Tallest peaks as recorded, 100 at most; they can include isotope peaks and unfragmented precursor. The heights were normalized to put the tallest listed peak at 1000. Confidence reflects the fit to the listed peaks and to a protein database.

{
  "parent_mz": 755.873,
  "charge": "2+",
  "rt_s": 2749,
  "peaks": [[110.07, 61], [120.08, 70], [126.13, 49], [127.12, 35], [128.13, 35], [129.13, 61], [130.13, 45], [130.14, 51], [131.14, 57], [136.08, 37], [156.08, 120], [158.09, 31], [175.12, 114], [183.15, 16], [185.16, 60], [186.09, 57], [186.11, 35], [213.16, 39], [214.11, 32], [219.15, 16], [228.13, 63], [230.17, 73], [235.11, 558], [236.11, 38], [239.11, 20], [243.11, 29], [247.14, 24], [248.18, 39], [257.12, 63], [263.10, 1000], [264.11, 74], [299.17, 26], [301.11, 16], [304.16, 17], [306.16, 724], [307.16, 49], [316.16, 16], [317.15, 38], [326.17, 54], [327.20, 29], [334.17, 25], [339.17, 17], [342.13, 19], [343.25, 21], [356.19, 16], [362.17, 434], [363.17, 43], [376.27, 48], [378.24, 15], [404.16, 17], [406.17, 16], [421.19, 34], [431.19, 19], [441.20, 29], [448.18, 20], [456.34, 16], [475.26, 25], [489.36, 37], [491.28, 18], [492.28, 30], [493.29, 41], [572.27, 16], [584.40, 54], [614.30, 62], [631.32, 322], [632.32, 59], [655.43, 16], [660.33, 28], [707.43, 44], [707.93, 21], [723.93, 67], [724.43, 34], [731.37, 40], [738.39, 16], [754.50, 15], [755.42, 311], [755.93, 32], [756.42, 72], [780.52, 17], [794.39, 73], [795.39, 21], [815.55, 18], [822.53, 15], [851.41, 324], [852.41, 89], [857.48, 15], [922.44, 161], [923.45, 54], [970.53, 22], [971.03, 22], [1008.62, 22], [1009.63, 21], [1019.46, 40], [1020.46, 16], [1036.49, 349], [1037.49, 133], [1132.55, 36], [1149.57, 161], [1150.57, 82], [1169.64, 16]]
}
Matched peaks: 120.08 [F immonium] | 126.13 [reporter ion] | 127.12 [reporter ion] | 128.13 [reporter ion] | 129.13 [reporter ion] | 130.13 [reporter ion] | 130.14 [reporter ion] | 131.14 [reporter ion] | 136.08 [Y immonium] | 158.09 [y1-NH3] | 175.12 [y1] | 185.16 [int(VI-CO)] | 186.09 [int(NA)] | 213.16 [int(VI)] | 219.15 [int(FV-CO)] | 228.13 [int(IN)] | 235.11 [a2] | 236.11 [a2+i] | 243.11 [int(NAG)] | 247.14 [int(FV)] | 263.10 [b2] | 264.11 [b2+i] | 299.17 [int(INA)] | 306.16 [y2] | 307.16 [y2+i] | 326.17 [int(PLD)] | 327.20 [int(VIN)] | 334.17 [a3] | 356.19 [int(INAG)] | 362.17 [b3] | 363.17 [b3+i] | 404.16 [y3-NH3] | 406.17 [int(NAGY)] | 421.19 [y3] | 475.26 [b4] | 572.27 [b5-NH3] | 614.30 [y5-NH3] | 631.32 [y5] | 632.32 [y5+i] | 660.33 [b6] | 794.39 [y6] | 795.39 [y6+i] | 851.41 [y7] | 852.41 [y7+i] | 922.44 [y8] | 923.45 [y8+i] | 1019.46 [y9-NH3] | 1020.46 [y9-NH3+i] | 1036.49 [y9] | 1037.49 [y9+i] | 1132.55 [y10-NH3] | 1149.57 [y10] | 1150.57 [y10+i]
Top hit: DFVINAGYPLDMR (confidence 99%)
Modified residues: none; Formula: C68H103N17O20S; Monoisotopic mass: 1509.7286 Da; Intensity explained: 77%; Source protein: sulfate adenylyltransferase (sat, A0A6P1ZKR7); Protein positions: 265-277; Stretches of unproven order: D1-F2, P9-L10

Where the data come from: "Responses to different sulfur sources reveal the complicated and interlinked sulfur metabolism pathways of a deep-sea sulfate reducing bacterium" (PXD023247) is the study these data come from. Organism of origin: Oceanidesulfovibrio marinus. Cleaved with trypsin. Precursors were fragmented using HCD; instrument: Q Exactive Plus.